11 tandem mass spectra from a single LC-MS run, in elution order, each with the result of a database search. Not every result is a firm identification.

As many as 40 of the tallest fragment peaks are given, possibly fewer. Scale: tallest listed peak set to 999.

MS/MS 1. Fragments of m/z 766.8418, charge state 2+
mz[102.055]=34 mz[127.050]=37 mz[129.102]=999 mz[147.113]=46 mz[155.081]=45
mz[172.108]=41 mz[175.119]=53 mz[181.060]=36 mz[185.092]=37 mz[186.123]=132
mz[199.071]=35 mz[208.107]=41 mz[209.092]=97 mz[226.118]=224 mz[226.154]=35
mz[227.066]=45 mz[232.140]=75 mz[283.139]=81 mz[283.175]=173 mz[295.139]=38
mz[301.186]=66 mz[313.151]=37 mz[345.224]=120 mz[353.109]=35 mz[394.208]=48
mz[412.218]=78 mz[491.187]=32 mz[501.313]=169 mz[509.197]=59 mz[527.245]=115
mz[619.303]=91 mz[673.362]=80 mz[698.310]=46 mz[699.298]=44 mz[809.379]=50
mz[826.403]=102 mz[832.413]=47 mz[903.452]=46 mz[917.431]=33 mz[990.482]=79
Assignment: DDPSQSANVSGEAQK
Confidence: 40%
Fragment ions: 147.113 is y1; 619.303 is y6; 832.413 is y8; 903.452 is y9; 990.482 is y10; 129.102 is y1-H2O; 102.055 is imm(E)

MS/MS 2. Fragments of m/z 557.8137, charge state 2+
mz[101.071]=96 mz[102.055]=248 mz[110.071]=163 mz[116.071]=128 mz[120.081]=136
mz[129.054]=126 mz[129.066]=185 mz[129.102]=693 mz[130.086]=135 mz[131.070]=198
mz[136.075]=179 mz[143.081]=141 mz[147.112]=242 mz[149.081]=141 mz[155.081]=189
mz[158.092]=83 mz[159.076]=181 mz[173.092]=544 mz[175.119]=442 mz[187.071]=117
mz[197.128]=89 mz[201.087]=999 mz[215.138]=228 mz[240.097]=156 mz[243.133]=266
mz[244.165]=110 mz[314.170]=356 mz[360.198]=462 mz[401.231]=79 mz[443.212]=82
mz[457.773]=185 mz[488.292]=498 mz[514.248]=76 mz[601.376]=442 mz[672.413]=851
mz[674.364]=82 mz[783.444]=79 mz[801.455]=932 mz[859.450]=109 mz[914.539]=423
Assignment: AEIEALKGQR
Confidence: 99%
Fragment ions: 175.119 is y1; 360.198 is y3; 488.292 is y4; 601.376 is y5; 672.413 is y6; 801.455 is y7; 401.231 is y7^2; 914.539 is y8; 457.773 is y8^2; 201.087 is b2; 314.170 is b3; 443.212 is b4; 514.248 is b5; 158.092 is y1-NH3; 783.444 is y7-H2O; 173.092 is a2; 215.138 is internal EI-CO; 243.133 is internal EI; 101.071 is imm(Q); 102.055 is imm(E)

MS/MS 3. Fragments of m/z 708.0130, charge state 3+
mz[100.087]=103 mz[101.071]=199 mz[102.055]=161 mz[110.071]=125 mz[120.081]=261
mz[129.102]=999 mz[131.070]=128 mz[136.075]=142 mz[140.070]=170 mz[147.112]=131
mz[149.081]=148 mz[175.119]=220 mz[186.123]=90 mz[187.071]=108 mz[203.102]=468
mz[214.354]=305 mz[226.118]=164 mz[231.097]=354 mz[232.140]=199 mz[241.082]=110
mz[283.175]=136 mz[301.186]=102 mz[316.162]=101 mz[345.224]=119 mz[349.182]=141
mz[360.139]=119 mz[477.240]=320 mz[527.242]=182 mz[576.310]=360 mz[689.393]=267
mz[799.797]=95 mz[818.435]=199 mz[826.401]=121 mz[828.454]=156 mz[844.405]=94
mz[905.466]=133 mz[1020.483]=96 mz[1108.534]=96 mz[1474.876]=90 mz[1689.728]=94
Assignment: TEELNKEVASN(deam)SELVQSSR at M+1
Confidence: 90%
Fragment ions: 175.119 is y1; 349.182 is y3; 477.240 is y4; 576.310 is y5; 689.393 is y6; 818.435 is y7; 905.466 is y8; 231.097 is b2; 360.139 is b3; 844.405 is b7; 203.102 is a2; 101.071 is imm(Q); 102.055 is imm(E)

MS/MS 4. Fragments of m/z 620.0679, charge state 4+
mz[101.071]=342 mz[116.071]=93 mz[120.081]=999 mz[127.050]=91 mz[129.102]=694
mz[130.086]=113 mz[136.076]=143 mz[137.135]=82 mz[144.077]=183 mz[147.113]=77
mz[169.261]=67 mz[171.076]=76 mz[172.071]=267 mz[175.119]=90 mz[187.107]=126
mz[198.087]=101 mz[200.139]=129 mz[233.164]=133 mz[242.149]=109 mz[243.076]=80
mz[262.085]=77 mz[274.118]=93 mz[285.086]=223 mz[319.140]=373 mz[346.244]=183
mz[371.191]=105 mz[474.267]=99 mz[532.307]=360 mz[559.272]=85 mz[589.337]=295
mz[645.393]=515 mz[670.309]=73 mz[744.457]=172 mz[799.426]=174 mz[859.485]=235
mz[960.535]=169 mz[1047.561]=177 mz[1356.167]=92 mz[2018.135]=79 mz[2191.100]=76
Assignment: NGFIQSLKDDPSQSTN(deam)VLGEAKK
Confidence: 90%
Fragment ions: 147.113 is y1; 346.244 is y3; 532.307 is y5; 645.393 is y6; 744.457 is y7; 859.485 is y8; 960.535 is y9; 1047.561 is y10; 172.071 is b2; 319.140 is b3; 129.102 is y1-H2O; 130.086 is y1-NH3; 144.077 is a2; 200.139 is internal AK; 242.149 is internal IQ; 371.191 is internal LGEA; 101.071 is imm(Q); 120.081 is imm(F)

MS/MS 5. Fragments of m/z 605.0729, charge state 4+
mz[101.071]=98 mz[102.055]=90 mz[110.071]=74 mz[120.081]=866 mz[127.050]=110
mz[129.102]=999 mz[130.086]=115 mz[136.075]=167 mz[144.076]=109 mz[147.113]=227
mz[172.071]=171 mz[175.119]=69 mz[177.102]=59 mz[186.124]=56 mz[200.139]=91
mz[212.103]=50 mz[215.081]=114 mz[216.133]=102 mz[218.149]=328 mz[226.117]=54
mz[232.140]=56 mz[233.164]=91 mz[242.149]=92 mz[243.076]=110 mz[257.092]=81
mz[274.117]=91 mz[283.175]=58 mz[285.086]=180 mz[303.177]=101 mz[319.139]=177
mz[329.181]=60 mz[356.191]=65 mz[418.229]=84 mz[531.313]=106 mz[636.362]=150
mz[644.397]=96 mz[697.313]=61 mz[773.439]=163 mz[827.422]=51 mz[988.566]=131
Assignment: NGFIQSLK(fo)DDPSVSKEILAEAK
Confidence: 20%
Alternative assignments: NGFIQS(fo)LKDDPSVSKEILAEAK (15%)
The doubt is over which residue is modified.
Fragment ions (first sequence): 147.113 is y1; 218.149 is y2; 418.229 is y4; 531.313 is y5; 644.397 is y6; 773.439 is y7; 988.566 is y9; 636.362 is y12^2; 172.071 is b2; 319.139 is b3; 129.102 is y1-H2O; 130.086 is y1-NH3; 200.139 is y2-H2O; 329.181 is y3-H2O; 144.076 is a2; 216.133 is internal SK; 242.149 is internal IQ; 101.071 is imm(Q); 102.055 is imm(E); 120.081 is imm(F)

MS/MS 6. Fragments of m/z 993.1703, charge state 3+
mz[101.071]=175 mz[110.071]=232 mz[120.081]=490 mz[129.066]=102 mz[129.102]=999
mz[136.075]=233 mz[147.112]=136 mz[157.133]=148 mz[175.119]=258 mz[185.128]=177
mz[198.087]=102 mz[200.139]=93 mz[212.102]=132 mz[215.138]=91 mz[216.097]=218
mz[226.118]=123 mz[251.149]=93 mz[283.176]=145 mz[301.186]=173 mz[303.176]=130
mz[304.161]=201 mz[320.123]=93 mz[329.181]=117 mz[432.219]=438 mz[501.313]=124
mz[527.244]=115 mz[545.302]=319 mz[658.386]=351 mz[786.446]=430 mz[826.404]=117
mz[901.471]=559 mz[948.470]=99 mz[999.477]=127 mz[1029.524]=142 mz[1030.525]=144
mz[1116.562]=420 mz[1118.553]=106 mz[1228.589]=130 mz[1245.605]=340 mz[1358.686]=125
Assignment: LASSEGFQKPSASLSQLESQN(deam)QLLQER at M+1
Confidence: 90%
Fragment ions: 175.119 is y1; 304.161 is y2; 432.219 is y3; 545.302 is y4; 658.386 is y5; 786.446 is y6; 901.471 is y7; 1029.524 is y8; 1116.562 is y9; 1245.605 is y10; 1358.686 is y11; 185.128 is b2; 948.470 is b9; 527.244 is b6-H2O; 157.133 is a2; 198.087 is internal SQ-H2O; 216.097 is internal SQ; 329.181 is internal LSQ; 101.071 is imm(Q); 120.081 is imm(F); 1030.525 is y8 isotope

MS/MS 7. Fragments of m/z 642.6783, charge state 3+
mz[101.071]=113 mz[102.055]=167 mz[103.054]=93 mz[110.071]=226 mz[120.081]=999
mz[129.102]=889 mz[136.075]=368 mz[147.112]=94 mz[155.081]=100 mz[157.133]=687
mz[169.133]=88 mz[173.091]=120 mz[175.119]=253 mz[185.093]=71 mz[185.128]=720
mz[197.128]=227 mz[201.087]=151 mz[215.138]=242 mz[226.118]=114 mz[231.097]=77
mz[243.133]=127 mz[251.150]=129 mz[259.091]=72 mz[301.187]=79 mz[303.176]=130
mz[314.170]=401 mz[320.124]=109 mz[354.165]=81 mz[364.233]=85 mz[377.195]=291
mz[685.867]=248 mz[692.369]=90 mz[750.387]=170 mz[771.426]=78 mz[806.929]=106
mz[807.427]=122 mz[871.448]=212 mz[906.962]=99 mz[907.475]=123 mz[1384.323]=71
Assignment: LAELEEALQKAKQD(-h2o)MAR
Confidence: 30%
Alternative assignments: LAELEE(-h2o)ALQKAKQDMAR (10%)
The doubt is over which residue is modified.
Fragment ions (first sequence): 175.119 is y1; 377.195 is y3; 685.867 is y12^2; 750.387 is y13^2; 806.929 is y14^2; 871.448 is y15^2; 906.962 is y16^2; 185.128 is b2; 314.170 is b3; 157.133 is a2; 101.071 is imm(Q); 102.055 is imm(E); 807.427 is y14^2 isotope

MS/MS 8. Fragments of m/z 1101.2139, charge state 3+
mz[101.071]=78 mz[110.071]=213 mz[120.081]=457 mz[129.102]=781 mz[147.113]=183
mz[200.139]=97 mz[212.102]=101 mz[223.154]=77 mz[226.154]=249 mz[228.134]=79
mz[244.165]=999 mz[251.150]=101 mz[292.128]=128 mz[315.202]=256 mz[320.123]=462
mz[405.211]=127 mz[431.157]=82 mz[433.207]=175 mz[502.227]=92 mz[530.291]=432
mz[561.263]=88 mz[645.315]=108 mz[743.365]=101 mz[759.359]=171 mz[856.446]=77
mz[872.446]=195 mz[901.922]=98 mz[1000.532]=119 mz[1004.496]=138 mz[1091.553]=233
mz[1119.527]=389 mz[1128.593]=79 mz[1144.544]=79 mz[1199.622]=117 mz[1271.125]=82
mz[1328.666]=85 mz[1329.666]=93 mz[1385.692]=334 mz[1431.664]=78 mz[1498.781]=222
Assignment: N(deam)GFIQSLKDDPSQSANVLGEAQKLNDSQAPK at M+1
Confidence: 90%
Fragment ions: 147.113 is y1; 244.165 is y2; 315.202 is y3; 530.291 is y5; 645.315 is y6; 759.359 is y7; 872.446 is y8; 1000.532 is y9; 1128.593 is y10; 1199.622 is y11; 1328.666 is y12; 1385.692 is y13; 1498.781 is y14; 856.446 is y16^2; 1091.553 is y21^2; 320.123 is b3; 433.207 is b4; 561.263 is b5; 1004.496 is b9; 1119.527 is b10; 1431.664 is b13; 901.922 is b17^2; 129.102 is y1-H2O; 226.154 is y2-H2O; 743.365 is b7-H2O; 292.128 is a3; 405.211 is a4; 200.139 is internal LN-CO; 228.134 is internal LN; 101.071 is imm(Q); 120.081 is imm(F); 1329.666 is y12 isotope

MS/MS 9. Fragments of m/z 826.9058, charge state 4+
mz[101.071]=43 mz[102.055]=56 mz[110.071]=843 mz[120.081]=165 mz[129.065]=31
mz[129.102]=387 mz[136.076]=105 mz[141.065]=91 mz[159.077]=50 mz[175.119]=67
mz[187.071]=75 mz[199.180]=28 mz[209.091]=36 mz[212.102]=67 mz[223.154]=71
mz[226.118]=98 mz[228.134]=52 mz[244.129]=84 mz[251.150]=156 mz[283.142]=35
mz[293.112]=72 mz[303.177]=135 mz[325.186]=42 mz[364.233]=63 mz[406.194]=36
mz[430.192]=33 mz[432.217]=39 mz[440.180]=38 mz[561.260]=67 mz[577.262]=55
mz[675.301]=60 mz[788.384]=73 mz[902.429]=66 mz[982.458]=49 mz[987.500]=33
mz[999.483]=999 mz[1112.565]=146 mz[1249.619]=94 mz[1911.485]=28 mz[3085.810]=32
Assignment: ADN(deam)KFNKEQQNAFYEILHLPNLNEEQR at M+1
Confidence: 75%
Alternative assignments: ADN(deam)KFNKEQQN(deam)AFYEILHLPNLNEEQR (5%)
Fragment ions (first sequence): 175.119 is y1; 303.177 is y2; 432.217 is y3; 561.260 is y4; 675.301 is y5; 788.384 is y6; 902.429 is y7; 999.483 is y8; 1112.565 is y9; 1249.619 is y10; 187.071 is b2; 430.192 is b4; 577.262 is b5; 982.458 is y8-NH3; 159.077 is a2; 212.102 is internal PN; 223.154 is internal LH-CO; 228.134 is internal NL; 244.129 is internal N(deam)K; 251.150 is internal LH; 293.112 is internal YE; 325.186 is internal LPN; 364.233 is internal ILH; 406.194 is internal YEI; 440.180 is internal FYE; 101.071 is imm(Q); 102.055 is imm(E); 110.071 is imm(H); 120.081 is imm(F); 136.076 is imm(Y)

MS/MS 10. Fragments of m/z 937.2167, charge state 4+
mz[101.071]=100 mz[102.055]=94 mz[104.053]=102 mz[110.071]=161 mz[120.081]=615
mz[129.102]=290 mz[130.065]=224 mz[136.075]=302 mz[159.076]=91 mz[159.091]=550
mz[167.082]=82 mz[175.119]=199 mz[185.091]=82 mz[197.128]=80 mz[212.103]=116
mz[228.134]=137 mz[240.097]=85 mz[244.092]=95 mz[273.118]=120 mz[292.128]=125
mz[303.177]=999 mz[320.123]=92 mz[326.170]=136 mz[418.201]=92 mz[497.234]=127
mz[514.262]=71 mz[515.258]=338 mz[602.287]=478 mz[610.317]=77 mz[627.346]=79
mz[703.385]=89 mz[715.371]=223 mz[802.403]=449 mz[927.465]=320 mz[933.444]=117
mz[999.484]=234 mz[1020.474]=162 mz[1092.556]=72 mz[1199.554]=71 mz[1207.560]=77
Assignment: TGNLQLYDLASGTLLETIAAHDGALWSMSLSPDQR at M+1
Confidence: 90%
Fragment ions: 175.119 is y1; 303.177 is y2; 418.201 is y3; 515.258 is y4; 602.287 is y5; 715.371 is y6; 802.403 is y7; 933.444 is y8; 1020.474 is y9; 159.076 is b2; 273.118 is b3; 514.262 is b5; 627.346 is b6; 497.234 is b5-NH3; 610.317 is b6-NH3; 167.082 is internal SP-H2O; 185.091 is internal SP; 228.134 is internal NL; 244.092 is internal DQ; 101.071 is imm(Q); 102.055 is imm(E); 104.053 is imm(M); 110.071 is imm(H); 136.075 is imm(Y); 159.091 is imm(W)

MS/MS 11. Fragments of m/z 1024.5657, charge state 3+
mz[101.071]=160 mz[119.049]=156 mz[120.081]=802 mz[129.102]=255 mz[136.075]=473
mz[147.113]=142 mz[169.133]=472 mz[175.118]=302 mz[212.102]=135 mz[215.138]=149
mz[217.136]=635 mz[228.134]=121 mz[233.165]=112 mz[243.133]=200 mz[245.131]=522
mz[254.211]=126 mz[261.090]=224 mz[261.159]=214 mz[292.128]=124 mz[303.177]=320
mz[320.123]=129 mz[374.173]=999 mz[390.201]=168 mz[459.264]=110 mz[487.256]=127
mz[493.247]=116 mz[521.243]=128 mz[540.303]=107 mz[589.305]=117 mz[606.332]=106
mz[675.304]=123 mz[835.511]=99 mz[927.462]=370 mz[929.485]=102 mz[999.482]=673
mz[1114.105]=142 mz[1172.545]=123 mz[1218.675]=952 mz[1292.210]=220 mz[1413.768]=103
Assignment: LMELFPLSELIEFLEANEVPRPITLR at M+2
Confidence: 60%
Fragment ions: 175.118 is y1; 1218.675 is y21^2; 1292.210 is y22^2; 245.131 is b2; 374.173 is b3; 487.256 is b4; 835.511 is y7-NH3; 217.136 is a2; 459.264 is a4; 215.138 is internal IT; 233.165 is internal LF-CO; 243.133 is internal EL; 261.090 is internal ME; 261.159 is internal LF; 390.201 is internal ELF; 521.243 is internal MELF; 540.303 is internal PLSEL; 120.081 is imm(F)

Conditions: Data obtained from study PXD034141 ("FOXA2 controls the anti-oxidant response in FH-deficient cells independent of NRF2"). Origin (species): Mus musculus. Sample conditions: strain: Fh1fl/fl cell line; material: cells; genotype: wild type (Fh1 floxed); time: 48 hours culture; extract: RIME immunoprecipitation, on-bead tryptic digest. Digested with trypsin. The mass spectrometer used was Q Exactive HF, with HCD as the fragmentation method.